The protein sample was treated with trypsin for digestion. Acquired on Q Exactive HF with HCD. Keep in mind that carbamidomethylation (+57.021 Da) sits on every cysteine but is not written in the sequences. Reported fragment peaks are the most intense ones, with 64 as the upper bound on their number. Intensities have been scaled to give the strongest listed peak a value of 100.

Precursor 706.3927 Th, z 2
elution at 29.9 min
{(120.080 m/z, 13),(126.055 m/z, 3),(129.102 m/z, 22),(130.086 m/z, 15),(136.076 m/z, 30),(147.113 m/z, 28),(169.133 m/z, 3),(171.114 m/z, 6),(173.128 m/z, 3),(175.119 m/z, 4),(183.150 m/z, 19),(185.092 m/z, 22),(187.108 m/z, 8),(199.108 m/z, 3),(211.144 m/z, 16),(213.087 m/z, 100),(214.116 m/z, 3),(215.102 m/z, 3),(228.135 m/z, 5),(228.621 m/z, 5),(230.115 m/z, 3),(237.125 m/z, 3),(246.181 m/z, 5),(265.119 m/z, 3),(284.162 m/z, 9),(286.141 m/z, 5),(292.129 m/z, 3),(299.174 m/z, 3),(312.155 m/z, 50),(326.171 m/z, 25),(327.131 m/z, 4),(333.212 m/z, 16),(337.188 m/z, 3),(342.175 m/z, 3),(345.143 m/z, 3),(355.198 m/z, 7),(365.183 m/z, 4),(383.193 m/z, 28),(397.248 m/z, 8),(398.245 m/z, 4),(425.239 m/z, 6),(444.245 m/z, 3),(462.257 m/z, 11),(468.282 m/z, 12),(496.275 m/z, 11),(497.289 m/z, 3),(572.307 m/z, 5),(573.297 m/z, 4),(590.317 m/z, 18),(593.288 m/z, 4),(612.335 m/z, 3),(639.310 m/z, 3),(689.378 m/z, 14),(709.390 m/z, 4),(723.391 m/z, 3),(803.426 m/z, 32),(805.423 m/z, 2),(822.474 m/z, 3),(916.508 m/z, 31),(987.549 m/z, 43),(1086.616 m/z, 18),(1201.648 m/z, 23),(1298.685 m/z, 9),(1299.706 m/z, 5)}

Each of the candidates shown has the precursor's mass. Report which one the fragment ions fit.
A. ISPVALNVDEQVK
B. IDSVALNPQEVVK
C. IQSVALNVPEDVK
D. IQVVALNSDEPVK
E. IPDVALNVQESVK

E, IPDVALNVQESVK. How many b and y ions does each candidate match? 5 for A, 3 for B, 3 for C, 3 for D and 17 for E.

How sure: 0.99
Ions assigned:
147.11  y1+
246.18  y2+
333.21  y3+
462.26  y4+
590.32  y5+
689.38  y6+
803.43  y7+
916.51  y8+
987.55  y9+
1086.62  y10+
1201.65  y11+
1298.69  y12+
211.14  b2+
326.17  b3+
425.24  b4+
496.28  b5+
822.47  b8+
129.10  y1-H2O+
130.09  y1-NH3+
444.25  y4-H2O+
572.31  y5-H2O+
573.30  y5-NH3+
183.15  a2+
468.28  a5+
171.11  VA internal
185.09  PD-CO internal
187.11  SV internal
213.09  PD internal
215.10  DV internal
228.14  LN internal
286.14  DVA internal
299.17  ALN internal
312.16  PDV internal
327.13  QES-H2O internal
342.18  NVQ internal
345.14  QES internal
383.19  PDVA internal